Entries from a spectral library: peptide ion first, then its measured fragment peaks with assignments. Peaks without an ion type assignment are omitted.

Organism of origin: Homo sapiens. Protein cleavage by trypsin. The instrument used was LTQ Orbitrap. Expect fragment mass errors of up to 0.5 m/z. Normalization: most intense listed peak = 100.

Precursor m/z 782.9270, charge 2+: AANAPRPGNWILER
553.36:8 <a6+> / 581.42:16 <b6+> / 716.31:12 <y5+> / 717.27:7 <y5+ 13C> / 747.60:7 <y13++> / 849.52:16 <b9+> /
850.53:7 <b9+ 13C> / 984.54:100 <y8+> / 985.59:33 <y8+ 13C> / 1035.54:16 <b10+> / 1036.55:13 <b10+ 13C> / 1148.58:19 <b11+> /
1149.60:15 <b11+ 13C> / 1233.74:9 <a12+> / 1261.73:16 <b12+> / 1262.62:11 <b12+ 13C> / 1362.74:8 <a13+> / 1390.72:55 <b13+> /
1391.74:32 <b13+ 13C>
Match confidence: 99%